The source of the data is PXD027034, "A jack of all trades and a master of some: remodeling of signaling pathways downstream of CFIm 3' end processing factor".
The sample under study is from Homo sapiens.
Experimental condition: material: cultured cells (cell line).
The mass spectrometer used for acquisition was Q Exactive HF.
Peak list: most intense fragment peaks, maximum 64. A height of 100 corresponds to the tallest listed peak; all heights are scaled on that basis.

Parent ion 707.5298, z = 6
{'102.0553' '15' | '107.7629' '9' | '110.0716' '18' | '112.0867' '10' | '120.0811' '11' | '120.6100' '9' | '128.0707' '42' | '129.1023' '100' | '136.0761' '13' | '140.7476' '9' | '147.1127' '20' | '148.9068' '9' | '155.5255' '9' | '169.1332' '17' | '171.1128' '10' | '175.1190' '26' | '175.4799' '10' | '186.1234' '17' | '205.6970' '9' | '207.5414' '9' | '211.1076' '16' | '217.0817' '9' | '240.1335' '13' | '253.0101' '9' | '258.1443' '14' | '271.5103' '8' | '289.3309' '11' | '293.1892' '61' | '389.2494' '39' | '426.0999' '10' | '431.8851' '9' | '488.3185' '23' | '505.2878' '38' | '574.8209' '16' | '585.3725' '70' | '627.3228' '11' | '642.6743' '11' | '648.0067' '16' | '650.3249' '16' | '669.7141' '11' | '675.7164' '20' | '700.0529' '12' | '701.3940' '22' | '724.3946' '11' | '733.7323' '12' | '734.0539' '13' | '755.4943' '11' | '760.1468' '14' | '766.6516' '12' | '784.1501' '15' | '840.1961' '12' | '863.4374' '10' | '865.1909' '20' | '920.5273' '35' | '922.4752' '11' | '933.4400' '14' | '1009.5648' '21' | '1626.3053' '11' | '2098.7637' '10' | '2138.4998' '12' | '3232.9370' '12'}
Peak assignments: none made
Ranked matches: unknown
Neutral mass: 4239.135 Da